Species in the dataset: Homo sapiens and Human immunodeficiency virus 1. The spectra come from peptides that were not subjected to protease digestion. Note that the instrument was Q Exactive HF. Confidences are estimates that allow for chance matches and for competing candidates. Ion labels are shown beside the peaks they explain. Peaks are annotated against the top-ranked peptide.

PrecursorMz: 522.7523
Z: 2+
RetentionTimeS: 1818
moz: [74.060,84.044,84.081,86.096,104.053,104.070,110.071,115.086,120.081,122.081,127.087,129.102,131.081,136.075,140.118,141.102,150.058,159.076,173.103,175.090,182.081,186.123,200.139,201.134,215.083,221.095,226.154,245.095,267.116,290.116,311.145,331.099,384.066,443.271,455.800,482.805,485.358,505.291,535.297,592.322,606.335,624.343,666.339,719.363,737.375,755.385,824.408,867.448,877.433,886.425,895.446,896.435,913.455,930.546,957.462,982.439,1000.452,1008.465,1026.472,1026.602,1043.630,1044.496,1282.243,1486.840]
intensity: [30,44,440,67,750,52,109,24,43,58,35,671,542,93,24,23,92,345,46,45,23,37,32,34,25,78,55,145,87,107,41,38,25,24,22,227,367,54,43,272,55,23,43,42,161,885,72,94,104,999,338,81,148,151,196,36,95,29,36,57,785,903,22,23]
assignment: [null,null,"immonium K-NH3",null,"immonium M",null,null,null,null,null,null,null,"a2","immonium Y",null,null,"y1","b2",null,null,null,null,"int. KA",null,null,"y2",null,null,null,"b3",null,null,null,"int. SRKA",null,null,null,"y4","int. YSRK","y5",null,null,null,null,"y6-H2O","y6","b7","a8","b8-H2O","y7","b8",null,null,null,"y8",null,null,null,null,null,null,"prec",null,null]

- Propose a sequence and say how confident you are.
  SAMYSRKAM
Posterior probability: 99%

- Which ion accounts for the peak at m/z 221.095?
  Identity of m/z 221.095: y2 - the last 2 residues (AM), charge 1+.

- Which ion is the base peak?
  The signal at m/z 886.425 is annotated y7: the last 7 residues (MYSRKAM), charge 1+.